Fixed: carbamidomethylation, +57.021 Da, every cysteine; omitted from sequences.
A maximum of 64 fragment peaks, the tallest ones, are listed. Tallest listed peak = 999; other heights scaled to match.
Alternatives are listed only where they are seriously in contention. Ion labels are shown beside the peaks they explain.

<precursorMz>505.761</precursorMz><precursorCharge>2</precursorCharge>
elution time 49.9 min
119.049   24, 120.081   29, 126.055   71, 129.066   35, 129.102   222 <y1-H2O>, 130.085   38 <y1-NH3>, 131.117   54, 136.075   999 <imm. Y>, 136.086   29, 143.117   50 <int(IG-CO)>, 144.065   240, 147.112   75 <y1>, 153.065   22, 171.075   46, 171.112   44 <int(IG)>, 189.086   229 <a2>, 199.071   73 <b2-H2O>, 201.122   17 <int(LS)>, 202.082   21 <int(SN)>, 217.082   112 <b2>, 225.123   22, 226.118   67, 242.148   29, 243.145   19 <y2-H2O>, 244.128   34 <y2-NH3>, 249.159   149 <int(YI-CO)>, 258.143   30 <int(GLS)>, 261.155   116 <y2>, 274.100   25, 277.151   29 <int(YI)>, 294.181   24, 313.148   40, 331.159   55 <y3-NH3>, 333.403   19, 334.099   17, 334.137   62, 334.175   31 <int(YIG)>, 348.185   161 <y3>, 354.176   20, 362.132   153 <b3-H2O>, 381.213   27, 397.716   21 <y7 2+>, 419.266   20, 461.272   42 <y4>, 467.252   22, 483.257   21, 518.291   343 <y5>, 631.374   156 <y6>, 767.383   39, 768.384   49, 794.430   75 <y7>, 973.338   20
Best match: DTYIGLSNK, almost certain, 99%
Elemental formula: C44H71N11O16; Theoretical neutral mass: 1009.5080 Da; Explained intensity: 75%; Bond coverage: 7 of 8; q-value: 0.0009; Order not fixed by the main ion series: D1-T2

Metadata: The digestion used trypsin. The fragmentation method was HCD, and the measurements were made on Q Exactive.